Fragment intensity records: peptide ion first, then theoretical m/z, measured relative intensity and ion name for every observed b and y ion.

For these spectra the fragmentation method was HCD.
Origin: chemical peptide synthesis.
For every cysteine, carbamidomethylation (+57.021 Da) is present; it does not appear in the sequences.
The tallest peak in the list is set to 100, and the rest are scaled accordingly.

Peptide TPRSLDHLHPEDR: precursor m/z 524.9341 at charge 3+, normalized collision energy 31
[175.1190 18] = y1
[199.1077 1] = b2
[258.6243 2] = y4^2
[290.1459 14] = y2
[327.1537 28] = y5^2
[383.6957 6] = y6^2
[404.2090 26] = b7^2
[419.1885 2] = y3
[452.2252 18] = y7^2
[460.7511 14] = b8^2
[516.2413 100] = y4
[529.2805 17] = b9^2
[609.7968 2] = y10^2
[642.3282 3] = b11^2
[653.3002 34] = y5
[670.3519 32] = b6
[699.8417 6] = b12^2
[766.3842 4] = y6
[807.4108 17] = b7
[920.4948 26] = b8

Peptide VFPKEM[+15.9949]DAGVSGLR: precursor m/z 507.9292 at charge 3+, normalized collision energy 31
[175.1190 4] = y1
[216.6319 1] = y4^2
[247.1441 12] = b2
[266.1661 1] = y5^2
[288.2030 1] = y2
[345.2245 3] = y3
[432.2565 18] = y4
[525.7479 1] = y10^2
[531.3250 3] = y5
[588.3464 17] = y6
[589.7953 13] = y11^2
[638.3217 100] = y12^2
[659.3835 8] = y7
[711.8559 6] = y13^2
[774.4105 4] = y8
[863.3968 1] = b7
[921.4459 3] = y9
[991.4553 1] = b9
[1050.4884 8] = y10
[1178.5834 1] = y11

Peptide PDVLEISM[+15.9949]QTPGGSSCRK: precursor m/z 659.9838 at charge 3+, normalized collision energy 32
[147.1128 8] = y1
[213.0870 55] = b2
[303.2139 1] = y2
[312.1554 44] = b3
[376.1794 2] = y7^2
[424.7058 39] = y8^2
[425.2395 8] = b4
[463.2446 2] = y3
[475.2296 4] = y9^2
[550.2766 5] = y4
[554.2820 27] = b5
[612.7766 3] = y11^2
[637.3086 3] = y5
[656.2927 12] = y12^2
[667.3661 13] = b6
[694.3301 8] = y6
[712.8347 8] = y13^2
[751.3516 20] = y7
[754.3981 5] = b7
[777.3560 10] = y14^2
[833.8980 10] = y15^2
[848.4043 100] = y8
[883.4322 8] = y16^2
[940.9457 7] = y17^2
[949.4520 9] = y9
[1029.4921 4] = b9
[1077.5106 6] = y10
[1311.5780 2] = y12